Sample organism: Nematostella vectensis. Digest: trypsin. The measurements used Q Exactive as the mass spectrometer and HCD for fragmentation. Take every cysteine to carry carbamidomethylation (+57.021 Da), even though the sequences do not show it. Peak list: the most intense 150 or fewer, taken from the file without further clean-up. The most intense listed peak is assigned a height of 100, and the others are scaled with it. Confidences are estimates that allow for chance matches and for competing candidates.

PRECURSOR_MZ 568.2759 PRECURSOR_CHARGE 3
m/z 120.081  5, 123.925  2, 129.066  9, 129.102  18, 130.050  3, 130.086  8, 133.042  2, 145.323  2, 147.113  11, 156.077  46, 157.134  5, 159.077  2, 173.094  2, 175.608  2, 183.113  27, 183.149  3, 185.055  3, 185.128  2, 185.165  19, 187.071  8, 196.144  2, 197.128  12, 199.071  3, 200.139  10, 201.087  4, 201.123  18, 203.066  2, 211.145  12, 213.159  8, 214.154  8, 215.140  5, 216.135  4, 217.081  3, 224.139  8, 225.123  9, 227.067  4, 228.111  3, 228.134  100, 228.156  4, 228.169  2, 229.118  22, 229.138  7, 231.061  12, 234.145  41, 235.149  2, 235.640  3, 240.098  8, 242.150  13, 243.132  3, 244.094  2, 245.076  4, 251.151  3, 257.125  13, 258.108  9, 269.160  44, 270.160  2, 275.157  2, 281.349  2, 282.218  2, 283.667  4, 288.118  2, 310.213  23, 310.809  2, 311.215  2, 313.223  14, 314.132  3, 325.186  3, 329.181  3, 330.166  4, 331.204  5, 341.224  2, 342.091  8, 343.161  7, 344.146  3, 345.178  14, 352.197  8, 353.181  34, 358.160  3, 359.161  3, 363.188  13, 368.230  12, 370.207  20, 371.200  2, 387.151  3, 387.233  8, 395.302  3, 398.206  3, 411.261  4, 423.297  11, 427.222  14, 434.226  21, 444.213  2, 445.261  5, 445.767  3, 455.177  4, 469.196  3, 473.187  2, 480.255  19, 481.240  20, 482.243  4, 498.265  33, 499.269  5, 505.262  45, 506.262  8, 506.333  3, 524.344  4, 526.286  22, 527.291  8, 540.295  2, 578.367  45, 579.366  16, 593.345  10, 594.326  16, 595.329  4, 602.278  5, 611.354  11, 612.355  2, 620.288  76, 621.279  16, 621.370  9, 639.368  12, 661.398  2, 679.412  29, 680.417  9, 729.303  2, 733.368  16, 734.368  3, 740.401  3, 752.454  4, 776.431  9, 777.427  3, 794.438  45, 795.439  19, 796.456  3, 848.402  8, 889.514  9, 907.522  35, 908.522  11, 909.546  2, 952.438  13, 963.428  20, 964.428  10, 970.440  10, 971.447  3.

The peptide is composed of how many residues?
Residues: 15.

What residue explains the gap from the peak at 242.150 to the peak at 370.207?
The peaks are 128.057 apart, matching glutamine (Q) with residue mass 128.059.

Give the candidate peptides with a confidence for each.
  QLQQLEDDLDAAESK - 99%

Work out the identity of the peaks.
y1-H2O+: 129.10
y1-NH3+: 130.09
y1+: 147.11
y3-H2O++: 173.09
a2+: 214.15
y2-H2O+: 216.14
b2-H2O+: 224.14
b2-NH3+: 225.12
y2+: 234.15
y2+ M+1: 235.15
b2+: 242.15
DAA internal: 258.11
AES internal: 288.12
DDL internal: 344.15
y3-H2O+: 345.18
b3-H2O+: 352.20
b3-NH3+: 353.18
LED internal: 358.16
y3+: 363.19
b3+: 370.21
DAAE internal: 387.15
y4+: 434.23
LEDD internal: 473.19
b4-H2O+: 480.26
b4-NH3+: 481.24
b4-NH3+ M+1: 482.24
b4+: 498.27
b4+ M+1: 499.27
y5+: 505.26
y5+ M+1: 506.26
b5-H2O+: 593.35
b5-NH3+: 594.33
b5-NH3+ M+1: 595.33
y6-H2O+: 602.28
b5+: 611.35
b5+ M+1: 612.36
y6+: 620.29
y7+: 733.37
y7+ M+1: 734.37
b6+: 740.40
y8+: 848.40
b8-H2O+: 952.44
y9+: 963.43
y9+ M+1: 964.43
b8+: 970.44
b8+ M+1: 971.45

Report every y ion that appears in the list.
y1, y2, y3, y4, y5, y6, y7, y8 and y9.

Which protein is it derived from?
Tropomyosin (NEMVEDRAFT_v1g237239, Q6S5G5), residues 49 to 63.

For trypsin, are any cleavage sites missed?
Missed sites: 0.